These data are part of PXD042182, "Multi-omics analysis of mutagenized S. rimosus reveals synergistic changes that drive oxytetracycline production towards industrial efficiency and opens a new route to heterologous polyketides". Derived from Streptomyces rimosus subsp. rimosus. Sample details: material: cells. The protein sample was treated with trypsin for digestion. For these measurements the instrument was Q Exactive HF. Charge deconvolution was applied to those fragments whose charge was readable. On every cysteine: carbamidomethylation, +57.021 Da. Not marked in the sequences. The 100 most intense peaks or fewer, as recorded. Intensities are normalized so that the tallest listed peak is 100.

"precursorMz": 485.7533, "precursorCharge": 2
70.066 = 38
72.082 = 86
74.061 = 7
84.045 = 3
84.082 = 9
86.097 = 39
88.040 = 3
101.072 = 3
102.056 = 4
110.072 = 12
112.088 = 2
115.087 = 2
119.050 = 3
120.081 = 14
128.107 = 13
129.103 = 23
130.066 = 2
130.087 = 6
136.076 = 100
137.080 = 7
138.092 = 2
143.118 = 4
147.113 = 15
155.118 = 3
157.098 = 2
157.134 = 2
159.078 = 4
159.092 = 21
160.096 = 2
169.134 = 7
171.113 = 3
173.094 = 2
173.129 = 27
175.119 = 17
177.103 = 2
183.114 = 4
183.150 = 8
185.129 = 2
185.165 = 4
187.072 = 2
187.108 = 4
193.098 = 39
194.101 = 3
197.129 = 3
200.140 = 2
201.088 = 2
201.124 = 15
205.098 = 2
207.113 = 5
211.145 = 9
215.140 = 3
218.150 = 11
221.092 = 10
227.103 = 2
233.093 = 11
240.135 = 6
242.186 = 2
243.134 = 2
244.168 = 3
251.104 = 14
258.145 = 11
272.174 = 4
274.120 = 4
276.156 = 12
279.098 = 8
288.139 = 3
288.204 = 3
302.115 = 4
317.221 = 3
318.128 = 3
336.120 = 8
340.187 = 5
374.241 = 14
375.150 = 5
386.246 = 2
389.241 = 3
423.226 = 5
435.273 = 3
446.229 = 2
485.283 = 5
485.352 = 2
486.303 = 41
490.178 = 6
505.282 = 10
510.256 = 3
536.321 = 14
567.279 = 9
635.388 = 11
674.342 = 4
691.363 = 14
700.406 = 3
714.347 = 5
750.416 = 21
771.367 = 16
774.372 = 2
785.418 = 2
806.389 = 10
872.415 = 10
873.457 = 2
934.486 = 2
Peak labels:
| m/z | ion |
|---|---|
| 175.119 | y1 +R |
| 288.204 | y2 +I |
| 435.273 | y3 +F |
| 536.321 | y4 +T |
| 635.388 | y5 +V |
| 750.416 | y6 +D |
| 221.092 | b2 +GY |
| 336.120 | b3 +D |
| 193.098 | a2 |
| 173.129 | int VT-CO |
| 183.114 | int VT-H2O |
| 201.124 | int VT |
| 251.104 | int YD-CO |
| 279.098 | int YD |
| 72.082 | immonium V |
| 74.061 | immonium T |
| 86.097 | immonium L/I |
| 88.040 | immonium D |
| 112.088 | immonium R-NH3 |
| 120.081 | immonium F |
| 136.076 | immonium Y |
| 137.080 | immonium Y 13C |
| 194.101 | a2 13C |
Sequence: GYDVTFIR, 0.99
Mods: none
Chemical formula: C45H67N11O13
Share of listed intensity explained: 48%
Cleavages seen: 6 of 7
Source protein: Cysteine--tRNA ligase (cysS, A0ABY3Z0T8)
Species: Streptomyces rimosus
Measured neutral mass: 969.492 Da